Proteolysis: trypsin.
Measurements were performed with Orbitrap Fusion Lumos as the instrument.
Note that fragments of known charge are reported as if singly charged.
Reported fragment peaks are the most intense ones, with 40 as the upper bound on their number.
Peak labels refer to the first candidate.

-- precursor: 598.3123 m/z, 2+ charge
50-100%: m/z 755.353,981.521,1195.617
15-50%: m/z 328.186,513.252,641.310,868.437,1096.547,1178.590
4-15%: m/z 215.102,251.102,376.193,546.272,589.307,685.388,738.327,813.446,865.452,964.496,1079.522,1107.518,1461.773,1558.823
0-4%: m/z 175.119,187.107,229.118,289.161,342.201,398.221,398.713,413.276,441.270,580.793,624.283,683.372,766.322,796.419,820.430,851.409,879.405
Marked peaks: 175.119 -> y1, 289.161 -> y2, 376.193 -> y3, 513.252 -> y4, 641.310 -> y5, 755.353 -> y6, 868.437 -> y7, 981.521 -> y8, 1096.547 -> y9, 215.102 -> b2, 328.186 -> b3, 441.270 -> b4, 683.372 -> b6, 820.430 -> b7, 624.283 -> y5-NH3, 738.327 -> y6-NH3, 851.409 -> y7-NH3, 964.496 -> y8-NH3, 1079.522 -> y9-NH3, 187.107 -> a2, 413.276 -> a4, 589.307 -> parent-H2O 2+, 1195.617 -> parent, 229.118 -> internal DL, 342.201 -> internal DLL
Interpretation: VDLLNQHSNR (prob. 99%)
PTMs: none; Formula: C49H82N18O17; Mass error: -0.4 ppm; Share of listed intensity explained: 83%; Backbone bonds with an ion: 9 of 9; Order not fixed by the main ion series: none